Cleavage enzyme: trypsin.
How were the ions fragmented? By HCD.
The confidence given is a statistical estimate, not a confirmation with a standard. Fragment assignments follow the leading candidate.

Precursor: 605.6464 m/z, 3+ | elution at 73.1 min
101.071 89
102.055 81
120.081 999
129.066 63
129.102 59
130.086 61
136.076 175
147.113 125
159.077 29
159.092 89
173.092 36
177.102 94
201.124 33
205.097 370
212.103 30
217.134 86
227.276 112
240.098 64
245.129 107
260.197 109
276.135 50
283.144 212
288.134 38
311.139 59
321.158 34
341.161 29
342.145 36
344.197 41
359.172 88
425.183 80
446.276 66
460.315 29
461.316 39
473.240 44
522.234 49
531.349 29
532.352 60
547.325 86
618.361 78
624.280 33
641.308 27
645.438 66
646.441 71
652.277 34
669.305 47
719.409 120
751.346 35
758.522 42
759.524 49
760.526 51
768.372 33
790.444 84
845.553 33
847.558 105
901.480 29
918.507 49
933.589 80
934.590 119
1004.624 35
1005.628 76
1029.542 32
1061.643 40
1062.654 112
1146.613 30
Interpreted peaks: 120.081: imm(F), 283.144: a2, 136.076: imm(Y), 147.113: y1, 719.409: y6, 260.197: y2, 245.129: internal-PF, 101.071: imm(Q), 159.092: imm(W), 359.172: internal-NPF, 217.134: internal-PF-28, 547.325: y4, 790.444: y7, 102.055: imm(E), 425.183: b3, 618.361: y5, 446.276: y3, 130.086: y1-17, 129.102: y1-18, 311.139: b2, 522.234: b4, 918.507: y8, 669.305: b5, 473.240: internal-PFVE, 344.197: internal-PFV, 288.134: internal-TW, 173.092: internal-AT, 751.346: b6-17, 652.277: b5-17, 768.372: b6, 1029.542: y9-18, 1146.613: y10, 212.103: internal-NP, 901.480: y8-17, 641.308: a5
Possible peptides:
  FYNPFVEQATATWLK 90%
Mods: none | Formula: C88H123N19O23 | Calculated mass: 1813.9039 Da | Share of listed intensity explained: 63% | Neutral mass: 1813.917 Da | Termini: one end was not made by the enzyme | Residues whose order the peaks leave open: F1-Y2